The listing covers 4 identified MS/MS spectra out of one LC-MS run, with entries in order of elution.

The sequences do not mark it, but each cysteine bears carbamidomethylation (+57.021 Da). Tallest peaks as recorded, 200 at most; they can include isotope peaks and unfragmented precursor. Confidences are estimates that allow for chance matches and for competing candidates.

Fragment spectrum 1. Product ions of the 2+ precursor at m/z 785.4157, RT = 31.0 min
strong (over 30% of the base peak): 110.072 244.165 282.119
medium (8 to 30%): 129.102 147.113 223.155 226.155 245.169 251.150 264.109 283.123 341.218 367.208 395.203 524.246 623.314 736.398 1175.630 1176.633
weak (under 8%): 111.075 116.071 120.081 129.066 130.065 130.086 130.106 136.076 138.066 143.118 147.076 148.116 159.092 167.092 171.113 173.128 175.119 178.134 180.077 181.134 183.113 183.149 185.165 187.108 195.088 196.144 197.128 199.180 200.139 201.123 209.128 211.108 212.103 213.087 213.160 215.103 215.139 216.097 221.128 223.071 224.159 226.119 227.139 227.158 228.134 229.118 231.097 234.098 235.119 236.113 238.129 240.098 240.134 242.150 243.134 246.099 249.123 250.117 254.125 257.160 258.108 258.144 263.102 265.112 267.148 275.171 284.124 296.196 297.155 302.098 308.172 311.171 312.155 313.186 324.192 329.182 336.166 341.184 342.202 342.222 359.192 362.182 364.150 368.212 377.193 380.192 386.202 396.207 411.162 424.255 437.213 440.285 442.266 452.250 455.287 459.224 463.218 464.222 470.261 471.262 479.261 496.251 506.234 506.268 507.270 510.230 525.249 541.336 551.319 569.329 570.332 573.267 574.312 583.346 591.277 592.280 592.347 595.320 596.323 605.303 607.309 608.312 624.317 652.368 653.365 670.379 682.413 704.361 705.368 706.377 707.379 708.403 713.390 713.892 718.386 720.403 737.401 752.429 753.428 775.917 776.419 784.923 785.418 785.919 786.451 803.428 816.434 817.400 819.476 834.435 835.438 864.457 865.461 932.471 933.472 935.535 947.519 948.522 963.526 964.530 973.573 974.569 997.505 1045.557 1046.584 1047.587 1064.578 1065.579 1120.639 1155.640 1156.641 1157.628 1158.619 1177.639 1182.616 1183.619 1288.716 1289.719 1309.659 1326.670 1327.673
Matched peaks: 147.113 y1, 244.165 y2, 359.192 y3, 607.309 y5, 706.377 y6, 834.435 y7, 947.519 y8, 1046.584 y9, 1175.630 y10, 1288.716 y11, 713.390 y12^2, 282.119 b3, 395.203 b4, 524.246 b5, 623.314 b6, 736.398 b7, 864.457 b8, 963.526 b9, 1064.578 b10, 1326.670 b12, 129.102 y1-H2O, 130.086 y1-NH3, 226.155 y2-H2O, 227.139 y2-NH3, 341.184 y3-H2O, 1157.628 y10-H2O, 264.109 b3-H2O, 377.193 b4-H2O, 506.234 b5-H2O, 605.303 b6-H2O, 718.386 b7-H2O, 254.125 a3, 367.208 a4, 496.251 a5, 595.320 a6, 708.403 a7, 935.535 a9, 776.419 prec-H2O^2, 785.418 prec^2, 167.092 internal GH-CO, 173.128 internal VT-CO, 183.113 internal VT-H2O, 185.165 internal VI-CO, 195.088 internal GH, 200.139 internal QV-CO, 201.123 internal VT, 211.108 internal EV-H2O, 213.087 internal DP, 213.160 internal VI, 215.139 internal IE-CO, 221.128 internal TF-CO, 223.155 internal HI-CO, 228.134 internal QV, 229.118 internal EV, 242.150 internal IQ, 243.134 internal IE, 249.123 internal TF, 251.150 internal HI, 263.102 internal FD, 308.172 internal GHI, 311.171 internal QVT-H2O, 324.192 internal IEV-H2O, 329.182 internal QVT, 341.218 internal VIQ, 342.202 internal IEV, 362.182 internal HIE-H2O, 364.150 internal TFD, 380.192 internal HIE, 437.213 internal GHIE, 440.285 internal VIQV, 442.266 internal IQVT, 455.287 internal IEVI, 463.218 internal VTFD, 470.261 internal EVIQ, 479.261 internal HIEV, 110.072 immonium H, 120.081 immonium F, 111.075 immonium H+i, 130.106 y1-H2O+i, 148.116 y1+i, 224.159 internal HI-CO+i, 227.158 y2-H2O+i, 245.169 y2+i, 265.112 b3-H2O+i, 283.123 b3+i, 284.124 b3+2i, 342.222 internal VIQ+i, 368.212 a4+i, 396.207 b4+i, 464.222 internal VTFD+i, 471.262 internal EVIQ+i, 525.249 b5+i, 596.323 a6+i, 608.312 y5+i, 624.317 b6+i, 707.379 y6+i, 713.892 y12^2+i, 737.401 b7+i, 785.919 prec^2+i, 835.438 y7+i, 865.461 b8+i, 948.522 y8+i, 964.530 b9+i, 1047.587 y9+i, 1065.579 b10+i, 1176.633 y10+i, 1177.639 y10+2i, 1289.719 y11+i, 1327.673 b12+i
First choice: SGHIEVIQVTFDPK [99%]
Elemental formula: C71H112N18O22; Matched intensity: 84%; Bonds covered: 12 of 13

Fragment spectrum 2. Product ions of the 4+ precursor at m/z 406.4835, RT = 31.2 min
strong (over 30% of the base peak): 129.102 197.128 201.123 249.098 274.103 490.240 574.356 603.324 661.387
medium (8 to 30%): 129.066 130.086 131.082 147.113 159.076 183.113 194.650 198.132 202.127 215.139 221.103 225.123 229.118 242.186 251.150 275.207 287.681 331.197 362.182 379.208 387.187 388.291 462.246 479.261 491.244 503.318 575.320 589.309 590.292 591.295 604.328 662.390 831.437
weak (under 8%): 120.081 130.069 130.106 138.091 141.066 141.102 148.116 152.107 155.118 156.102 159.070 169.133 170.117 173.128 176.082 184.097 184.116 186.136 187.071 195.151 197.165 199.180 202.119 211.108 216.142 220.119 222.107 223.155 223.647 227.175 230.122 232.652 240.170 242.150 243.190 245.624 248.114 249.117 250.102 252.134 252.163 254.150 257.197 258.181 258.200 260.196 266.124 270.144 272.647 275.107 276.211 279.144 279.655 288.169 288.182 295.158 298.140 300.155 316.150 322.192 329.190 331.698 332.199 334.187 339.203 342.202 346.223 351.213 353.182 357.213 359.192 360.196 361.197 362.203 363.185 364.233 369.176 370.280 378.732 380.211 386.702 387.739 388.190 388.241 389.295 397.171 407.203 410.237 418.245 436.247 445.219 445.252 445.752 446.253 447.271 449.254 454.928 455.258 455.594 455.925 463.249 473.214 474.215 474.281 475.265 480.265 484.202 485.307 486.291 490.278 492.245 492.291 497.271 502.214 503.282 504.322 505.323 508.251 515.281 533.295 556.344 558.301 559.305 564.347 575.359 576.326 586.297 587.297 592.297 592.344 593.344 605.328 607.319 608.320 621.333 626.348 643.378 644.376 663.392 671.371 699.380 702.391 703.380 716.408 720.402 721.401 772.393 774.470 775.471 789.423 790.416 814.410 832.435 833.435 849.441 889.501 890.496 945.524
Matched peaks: 147.113 y1, 275.207 y2, 388.291 y3, 194.650 y3^2, 503.318 y4, 252.163 y4^2, 574.356 y5, 287.681 y5^2, 661.387 y6, 331.197 y6^2, 774.470 y7, 387.739 y7^2, 889.501 y8, 445.252 y8^2, 418.245 y11^3, 508.251 b4, 621.333 b5, 849.441 b7, 129.102 y1-H2O, 130.086 y1-NH3, 257.197 y2-H2O, 258.181 y2-NH3, 370.280 y3-H2O, 186.136 y3-NH3^2, 485.307 y4-H2O, 486.291 y4-NH3, 556.344 y5-H2O, 643.378 y6-H2O, 322.192 y6-H2O^2, 378.732 y7-H2O^2, 436.247 y8-H2O^2, 225.123 b2-H2O, 353.182 b3-H2O, 490.240 b4-H2O, 245.624 b4-H2O^2, 603.324 b5-H2O, 716.408 b6-H2O, 831.437 b7-H2O, 215.139 a2, 593.344 a5, 274.103 internal SAD, 298.140 internal DLS-H2O, 300.155 internal ADL, 316.150 internal DLS, 342.202 internal LLD, 357.213 internal DLK, 364.233 internal HLL, 379.208 internal IQH, 387.187 internal DLSA, 479.261 internal HLLD, 492.291 internal IQHL, 130.106 y1-H2O+i, 148.116 y1+i, 195.151 y3^2+i, 216.142 a2+i, 258.200 y2-H2O+i, 275.107 internal SAD+i, 276.211 y2+i, 288.182 y5^2+i, 331.698 y6^2+i, 332.199 y6^2+2i, 380.211 internal IQH+i, 388.190 internal DLSA+i, 388.241 y7^2+i, 389.295 y3+i, 445.752 y8^2+i, 480.265 internal HLLD+i, 491.244 b4-H2O+i, 492.245 b4-H2O+2i, 504.322 y4+i, 505.323 y4+2i, 575.359 y5+i, 604.328 b5-H2O+i, 605.328 b5-H2O+2i, 644.376 y6-H2O+i, 662.390 y6+i, 663.392 y6+2i, 775.471 y7+i, 832.435 b7-H2O+i, 833.435 b7-H2O+2i
First choice: EIQHLLDLSADLKK [99%]
Elemental formula: C72H123N19O23; Matched intensity: 51%; Bonds covered: 11 of 13

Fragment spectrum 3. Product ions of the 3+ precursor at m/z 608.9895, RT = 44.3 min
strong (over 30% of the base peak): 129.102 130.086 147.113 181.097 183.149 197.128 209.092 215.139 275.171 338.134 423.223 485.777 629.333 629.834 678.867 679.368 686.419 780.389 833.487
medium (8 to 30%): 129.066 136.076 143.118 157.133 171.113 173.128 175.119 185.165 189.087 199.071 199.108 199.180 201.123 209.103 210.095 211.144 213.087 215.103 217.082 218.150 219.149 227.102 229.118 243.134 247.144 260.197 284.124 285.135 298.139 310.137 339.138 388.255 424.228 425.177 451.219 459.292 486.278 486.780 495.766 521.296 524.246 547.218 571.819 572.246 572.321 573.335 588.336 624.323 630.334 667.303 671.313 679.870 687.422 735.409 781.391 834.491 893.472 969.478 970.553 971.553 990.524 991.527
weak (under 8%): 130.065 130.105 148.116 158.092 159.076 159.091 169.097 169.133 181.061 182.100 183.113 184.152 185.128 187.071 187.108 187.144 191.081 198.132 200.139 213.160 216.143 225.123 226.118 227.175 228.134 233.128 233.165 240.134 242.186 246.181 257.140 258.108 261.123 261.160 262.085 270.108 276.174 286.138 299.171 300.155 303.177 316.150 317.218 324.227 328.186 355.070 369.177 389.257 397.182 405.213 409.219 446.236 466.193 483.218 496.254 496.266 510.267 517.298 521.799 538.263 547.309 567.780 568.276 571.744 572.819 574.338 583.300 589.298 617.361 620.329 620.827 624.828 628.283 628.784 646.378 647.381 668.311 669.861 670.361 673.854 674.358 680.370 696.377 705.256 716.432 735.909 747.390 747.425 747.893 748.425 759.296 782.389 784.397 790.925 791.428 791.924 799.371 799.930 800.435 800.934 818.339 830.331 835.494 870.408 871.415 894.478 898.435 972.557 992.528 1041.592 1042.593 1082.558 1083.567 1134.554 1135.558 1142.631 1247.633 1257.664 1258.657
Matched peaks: 147.113 y1, 218.150 y2, 275.171 y3, 388.255 y4, 459.292 y5, 573.335 y6, 686.419 y7, 833.487 y8, 970.553 y9, 485.777 y9^2, 1041.592 y10, 521.296 y10^2, 1142.631 y11, 571.819 y11^2, 1257.664 y12, 629.333 y12^2, 678.867 y13^2, 735.409 y14^2, 799.930 y15^2, 227.102 b2, 129.102 y1-H2O, 130.086 y1-NH3, 200.139 y2-H2O, 201.123 y2-NH3, 620.329 y12-H2O^2, 669.861 y13-H2O^2, 790.925 y15-H2O^2, 209.092 b2-H2O, 338.134 b3-H2O, 451.219 b4-H2O, 199.108 a2, 298.139 internal VDT-H2O, 299.171 internal LNA, 316.150 internal VDT, 328.186 internal IVD, 425.177 internal DTAH, 130.105 y1-H2O+i, 148.116 y1+i, 210.095 b2-H2O+i, 276.174 y3+i, 339.138 b3-H2O+i, 389.257 y4+i, 486.278 y9^2+i, 486.780 y9^2+2i, 521.799 y10^2+i, 572.321 y11^2+i, 572.819 y11^2+2i, 574.338 y6+i, 620.827 y12-H2O^2+i, 629.834 y12^2+i, 630.334 y12^2+2i, 670.361 y13-H2O^2+i, 679.368 y13^2+i, 679.870 y13^2+2i, 680.370 y13^2+3i, 687.422 y7+i, 735.909 y14^2+i, 791.428 y15-H2O^2+i, 791.924 y15-H2O^2+2i, 800.435 y15^2+i, 800.934 y15^2+2i, 834.491 y8+i, 835.494 y8+2i, 971.553 y9+i, 972.557 y9+2i, 1042.593 y10+i, 1258.657 y12+i
First choice: EPEIVDTAHFLNAIGAK [99%]
Elemental formula: C82H129N21O26; Matched intensity: 48%; Bonds covered: 15 of 16

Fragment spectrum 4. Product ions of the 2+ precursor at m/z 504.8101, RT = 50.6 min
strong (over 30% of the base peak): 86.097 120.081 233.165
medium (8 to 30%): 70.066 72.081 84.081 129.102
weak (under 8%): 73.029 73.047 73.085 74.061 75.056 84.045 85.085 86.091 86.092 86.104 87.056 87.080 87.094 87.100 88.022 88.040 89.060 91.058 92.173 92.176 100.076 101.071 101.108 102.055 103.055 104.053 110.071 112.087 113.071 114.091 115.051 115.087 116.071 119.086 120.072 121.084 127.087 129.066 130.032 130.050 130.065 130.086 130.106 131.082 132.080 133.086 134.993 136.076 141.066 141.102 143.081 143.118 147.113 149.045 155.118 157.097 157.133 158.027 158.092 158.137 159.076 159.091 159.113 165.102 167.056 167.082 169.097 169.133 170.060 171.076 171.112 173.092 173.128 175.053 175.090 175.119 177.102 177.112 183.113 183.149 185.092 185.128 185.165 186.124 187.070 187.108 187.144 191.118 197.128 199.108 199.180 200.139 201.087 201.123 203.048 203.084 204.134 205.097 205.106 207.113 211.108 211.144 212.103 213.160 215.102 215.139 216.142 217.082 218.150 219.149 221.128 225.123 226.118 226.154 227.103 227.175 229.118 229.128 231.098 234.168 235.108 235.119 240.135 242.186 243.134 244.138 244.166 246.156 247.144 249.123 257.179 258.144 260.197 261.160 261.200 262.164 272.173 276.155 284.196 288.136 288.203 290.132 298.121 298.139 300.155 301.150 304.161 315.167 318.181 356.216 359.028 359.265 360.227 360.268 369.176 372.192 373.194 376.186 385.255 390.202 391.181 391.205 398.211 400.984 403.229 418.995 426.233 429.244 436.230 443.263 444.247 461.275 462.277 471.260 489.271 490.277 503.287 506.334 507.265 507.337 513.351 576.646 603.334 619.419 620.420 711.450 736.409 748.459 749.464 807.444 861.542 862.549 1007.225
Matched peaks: 147.113 y1, 260.197 y2, 359.265 y3, 619.419 y5, 748.459 y6, 861.542 y7, 261.160 b2, 390.202 b3, 129.102 y1-H2O, 130.086 y1-NH3, 242.186 y2-H2O, 372.192 b3-H2O, 233.165 a2, 185.165 internal VL-CO, 213.160 internal VL, 215.139 internal IE-CO, 219.149 internal FV-CO, 225.123 internal IE-H2O, 243.134 internal IE, 247.144 internal FV, 356.216 internal IEI, 360.227 internal IFV, 489.271 internal EIFV, 503.287 internal IEIF, 72.081 immonium V, 84.045 immonium E-H2O, 84.081 immonium K-NH3, 86.097 immonium L/I, 101.108 immonium K, 102.055 immonium E, 120.081 immonium F, 73.085 immonium V+i, 85.085 immonium K-NH3+i, 121.084 immonium F+i, 216.142 internal IE-CO+i, 234.168 a2+i, 244.138 internal IE+i, 261.200 y2+i, 262.164 b2+i, 360.268 y3+i, 373.194 b3-H2O+i, 391.205 b3+i, 490.277 internal EIFV+i, 620.420 y5+i, 749.464 y6+i, 862.549 y7+i
First choice: FIEIFVLK [99%]
Elemental formula: C52H81N9O11; Matched intensity: 65%; Bonds covered: 6 of 7

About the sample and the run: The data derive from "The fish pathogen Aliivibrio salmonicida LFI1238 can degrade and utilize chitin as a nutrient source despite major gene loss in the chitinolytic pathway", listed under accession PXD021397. Species: Aliivibrio salmonicida LFI1238. Sample conditions: strain: LFI1238; medium: minimal medium with 1% beta-chitin as sole carbon source; time: mid-exponential phase. Enzyme: trypsin. The instrument was Q Exactive, and the fragmentation method was HCD.